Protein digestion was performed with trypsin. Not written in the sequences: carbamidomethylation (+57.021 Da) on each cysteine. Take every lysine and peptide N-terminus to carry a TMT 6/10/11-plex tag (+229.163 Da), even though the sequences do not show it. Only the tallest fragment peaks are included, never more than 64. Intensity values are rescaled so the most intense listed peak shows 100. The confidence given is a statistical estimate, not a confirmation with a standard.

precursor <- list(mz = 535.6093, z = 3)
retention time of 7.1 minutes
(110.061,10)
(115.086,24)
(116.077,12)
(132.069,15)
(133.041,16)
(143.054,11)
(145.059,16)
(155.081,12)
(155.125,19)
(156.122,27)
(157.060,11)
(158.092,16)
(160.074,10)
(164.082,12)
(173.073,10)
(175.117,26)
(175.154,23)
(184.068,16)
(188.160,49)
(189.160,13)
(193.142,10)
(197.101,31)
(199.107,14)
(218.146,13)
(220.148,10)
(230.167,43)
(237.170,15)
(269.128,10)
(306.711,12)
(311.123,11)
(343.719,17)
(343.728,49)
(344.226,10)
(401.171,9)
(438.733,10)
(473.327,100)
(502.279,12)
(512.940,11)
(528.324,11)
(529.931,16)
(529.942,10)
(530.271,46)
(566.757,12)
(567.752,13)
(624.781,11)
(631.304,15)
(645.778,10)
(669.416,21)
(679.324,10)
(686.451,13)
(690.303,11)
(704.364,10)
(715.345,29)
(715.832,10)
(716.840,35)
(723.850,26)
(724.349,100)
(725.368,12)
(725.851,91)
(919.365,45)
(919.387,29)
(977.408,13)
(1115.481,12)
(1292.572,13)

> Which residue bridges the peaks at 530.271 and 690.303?
Peak-to-peak difference 160.032; matches cysteine (C) with carbamidomethylation, residue mass 160.031.

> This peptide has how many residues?
It has 10 residues.

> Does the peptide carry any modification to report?
The answer is no.

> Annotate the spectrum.
473.327 [y2 +PK], 237.170 [y2++], 686.451 [y4 +GR], 343.728 [y4++], 631.304 [y9++], 530.271 [b3 +NGE], 690.303 [b4 +C], 919.387 [b6 +ND], 566.757 [b8++ +GR], 669.416 [y4-NH3], 1115.481 [b8-NH3], 502.279 [a3], 529.931 [p-NH3+++], 133.041 [imm. C(cam)]

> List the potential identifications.
NGECNDGRPK (90%)

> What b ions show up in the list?
b3, b4, b6 and b8.

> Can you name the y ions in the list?
y2, y4 and y9.

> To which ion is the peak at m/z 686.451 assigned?
The m/z 686.451 peak is y4, meaning the last 4 residues (GRPK), charge 1+.